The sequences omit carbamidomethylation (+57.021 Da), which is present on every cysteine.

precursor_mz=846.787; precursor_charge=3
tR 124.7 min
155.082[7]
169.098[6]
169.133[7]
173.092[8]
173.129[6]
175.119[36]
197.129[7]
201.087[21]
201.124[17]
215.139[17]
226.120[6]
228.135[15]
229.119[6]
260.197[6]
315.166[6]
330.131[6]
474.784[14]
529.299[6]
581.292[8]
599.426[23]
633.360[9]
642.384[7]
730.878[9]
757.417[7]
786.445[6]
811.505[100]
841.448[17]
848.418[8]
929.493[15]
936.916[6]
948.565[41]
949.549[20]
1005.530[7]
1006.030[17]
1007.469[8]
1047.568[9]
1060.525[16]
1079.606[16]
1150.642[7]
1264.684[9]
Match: KGETLIDTAMTLNAMHPDLLVVR
Match probability: 99%
Modified residues: none
Formula: C110H188N30O34S2
Explained intensity: 74%
Cleavages seen: 14 of 22
Protein: Aspartate carbamoyltransferase catalytic subunit (pyrB, Q5LX75)
Protein's organism: Ruegeria pomeroyi
Neutral mass: 2537.339 Da
Matched peaks: 155.082 = TA-H2O internal; 169.098 = b2-NH3; 173.092 = TA internal; 175.119 = y1; 197.129 = TL-H2O internal; 201.124 = ID-CO internal; 215.139 = TL internal; 228.135 = LN internal; 229.119 = ID internal; 315.166 = b3; 474.784 = y8++; 529.299 = b5; 581.292 = b11++; 599.426 = y5; 642.384 = b6; 757.417 = b7; 811.505 = y7; 929.493 = b9; 948.565 = y8; 1005.530 = y18++; 1006.030 = y18++ M+1; 1060.525 = b10; 1079.606 = y9; 1150.642 = y10; 1264.684 = y11

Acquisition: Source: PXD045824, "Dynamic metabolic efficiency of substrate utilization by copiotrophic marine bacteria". Species in the dataset: Alteromonas macleodii and Ruegeria pomeroyi DSS-3. The proteins underwent trypsin digestion. Instrument = Orbitrap Fusion.